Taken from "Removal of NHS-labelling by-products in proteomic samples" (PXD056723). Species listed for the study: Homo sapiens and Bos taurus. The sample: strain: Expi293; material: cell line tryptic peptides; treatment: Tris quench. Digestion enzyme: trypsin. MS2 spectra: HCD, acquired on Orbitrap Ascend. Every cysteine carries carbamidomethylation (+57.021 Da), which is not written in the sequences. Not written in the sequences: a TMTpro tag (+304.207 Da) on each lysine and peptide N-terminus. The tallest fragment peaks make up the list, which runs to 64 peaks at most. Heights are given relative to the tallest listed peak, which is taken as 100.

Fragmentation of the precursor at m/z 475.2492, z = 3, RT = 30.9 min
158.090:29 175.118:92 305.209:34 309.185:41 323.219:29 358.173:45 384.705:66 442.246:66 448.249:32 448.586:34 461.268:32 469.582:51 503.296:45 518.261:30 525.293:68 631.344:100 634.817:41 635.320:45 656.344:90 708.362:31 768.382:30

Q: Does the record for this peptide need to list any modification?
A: No, none.

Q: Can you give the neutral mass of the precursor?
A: That works out to 1422.726 Da: (m/z − 1.00728) × 3.

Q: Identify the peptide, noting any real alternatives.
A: {"YGMHQNTLR": "confident"}

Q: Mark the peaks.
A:
- y1-NH3, 158.090
- y1, 175.118
- y6²⁺, 384.705
- precursor-NH3³⁺, 469.582
- y4, 503.296
- b6²⁺, 518.261
- b2, 525.293
- y5, 631.344
- b3, 656.344

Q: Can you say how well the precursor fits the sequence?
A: A theoretical m/z of 475.2527 puts the error at -7.4 ppm.

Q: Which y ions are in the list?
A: y1, y4, y5 and y6.